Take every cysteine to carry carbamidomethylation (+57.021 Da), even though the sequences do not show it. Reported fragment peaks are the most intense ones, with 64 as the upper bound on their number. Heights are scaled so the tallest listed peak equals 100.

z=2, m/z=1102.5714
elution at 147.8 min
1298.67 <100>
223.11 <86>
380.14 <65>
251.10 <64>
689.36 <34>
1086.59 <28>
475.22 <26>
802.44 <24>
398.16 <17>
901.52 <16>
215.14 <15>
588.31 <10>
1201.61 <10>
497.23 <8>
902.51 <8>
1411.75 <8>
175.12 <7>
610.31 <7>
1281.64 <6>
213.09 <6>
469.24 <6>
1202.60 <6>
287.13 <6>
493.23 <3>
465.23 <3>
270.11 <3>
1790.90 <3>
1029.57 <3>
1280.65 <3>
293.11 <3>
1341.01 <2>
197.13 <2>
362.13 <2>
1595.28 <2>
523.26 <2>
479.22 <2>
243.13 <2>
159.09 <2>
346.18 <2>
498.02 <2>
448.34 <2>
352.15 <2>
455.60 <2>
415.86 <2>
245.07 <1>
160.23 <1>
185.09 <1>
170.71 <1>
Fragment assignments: 175.12 = y(1), 475.22 = y(4), 588.31 = y(5), 689.36 = y(6), 802.44 = y(7), 1029.57 = y(9), 1086.59 = y(10), 1201.61 = y(11), 1298.67 = y(12), 1411.75 = y(13), 287.13 = y(2)-17, 1280.65 = y(12)-18, 1281.64 = y(12)-17, 185.09 = int PD-28, 197.13 = int IT-18, 213.09 = int PD, 215.14 = int IT, 223.11 = int SY-28, 243.13 = int EL, 251.10 = int SY, 270.11 = int PDG, 293.11 = int YE, 362.13 = int SYE-18, 380.14 = int SYE, 398.16 = int PDGQ, 493.23 = int SYEL, 497.23 = int PDGQV, 610.31 = int PDGQVI
ID: (+43.01)-LEKSYELPDGQVITIGNER - 0.85
Modifications: carbamylation on the N-terminus
Molecular formula: C95H154N26O34
Monoisotopic mass: 2203.1121 Da
Backbone bonds with an ion: 10 of 18
Measured neutral mass: 2203.128 Da
Residues the ladder does not order: L1-E6, Q11-V12, G16-E18

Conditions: Sample origin: Homo sapiens. Colon mucosal biopsies from gastrointestinal healthy rheumatoid arthritis patients were analysed by label-free proteomics to look for inflammatory bowel disease-related changes. This submission holds only the 11 rheumatoid arthritis patients, each biopsy run in technical triplicate; ulcerative colitis and control samples were deposited separately. Experimental condition: material: colon mucosa biopsy; clinical group: rheumatoid arthritis, gastrointestinal healthy; method: label-free LC-MS/MS, Q Exactive Plus, positive DDA. Ions fragmented via HCD.